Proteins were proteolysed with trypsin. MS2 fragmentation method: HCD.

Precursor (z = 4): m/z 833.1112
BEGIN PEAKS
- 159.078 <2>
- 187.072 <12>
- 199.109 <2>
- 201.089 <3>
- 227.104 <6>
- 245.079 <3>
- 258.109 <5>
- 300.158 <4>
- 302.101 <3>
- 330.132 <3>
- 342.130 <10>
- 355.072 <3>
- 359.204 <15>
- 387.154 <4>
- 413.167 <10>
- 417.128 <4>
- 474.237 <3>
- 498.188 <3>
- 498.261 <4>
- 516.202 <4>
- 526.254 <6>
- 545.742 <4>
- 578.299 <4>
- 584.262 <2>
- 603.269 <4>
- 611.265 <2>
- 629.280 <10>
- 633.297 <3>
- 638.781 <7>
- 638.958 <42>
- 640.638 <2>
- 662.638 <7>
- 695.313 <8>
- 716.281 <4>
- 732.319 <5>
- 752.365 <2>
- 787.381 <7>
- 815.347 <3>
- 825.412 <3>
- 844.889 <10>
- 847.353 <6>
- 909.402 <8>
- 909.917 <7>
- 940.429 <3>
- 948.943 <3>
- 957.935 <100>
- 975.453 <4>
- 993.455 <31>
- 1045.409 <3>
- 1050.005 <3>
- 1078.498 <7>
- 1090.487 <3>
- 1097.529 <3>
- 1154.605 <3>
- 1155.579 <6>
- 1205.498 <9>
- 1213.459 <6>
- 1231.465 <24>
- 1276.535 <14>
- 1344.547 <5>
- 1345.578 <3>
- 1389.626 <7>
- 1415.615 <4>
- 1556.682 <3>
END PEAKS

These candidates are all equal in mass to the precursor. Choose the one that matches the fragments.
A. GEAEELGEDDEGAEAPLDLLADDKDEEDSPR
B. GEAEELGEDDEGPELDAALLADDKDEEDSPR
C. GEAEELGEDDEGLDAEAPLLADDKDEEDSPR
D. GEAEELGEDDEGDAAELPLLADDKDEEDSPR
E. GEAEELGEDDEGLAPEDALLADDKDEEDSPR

E (GEAEELGEDDEGLAPEDALLADDKDEEDSPR). Matched b and y ions per candidate: 21 for A, 22 for B, 24 for C, 21 for D and 29 for E.

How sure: 0.99
Fragment ions: [(957.935, "y17^2"), (638.958, "y17^3"), (993.455, "y18^2"), (1231.465, "b12"), (359.204, "y3"), (1276.535, "y11"), (187.072, "b2"), (629.280, "b6"), (844.889, "y15^2"), (413.167, "int. APED"), (342.130, "int. PED"), (1205.498, "y10"), (909.402, "y16^2"), (695.313, "y12^2"), (662.638, "y18^3"), (787.381, "y14^2"), (1078.498, "y20^2"), (1389.626, "y12"), (227.104, "int. PE"), (526.254, "int. PEDAL"), (1213.459, "b12-18"), (847.353, "y7"), (258.109, "b3"), (732.319, "y6"), (1344.547, "b13"), (603.269, "y5"), (300.158, "int. ELG"), (545.742, "y9^2"), (387.154, "b4"), (516.202, "b5"), (975.453, "y8"), (417.128, "int. GEDD"), (1045.409, "b10"), (474.237, "y4"), (201.089, "int. EA"), (330.132, "int. EAE"), (948.943, "y17-18^2"), (498.188, "b5-18"), (302.101, "int. GED"), (245.079, "int. ED"), (815.347, "b8"), (1050.005, "y19^2"), (611.265, "b6-18"), (159.078, "a2"), (199.109, "int. PE-28")]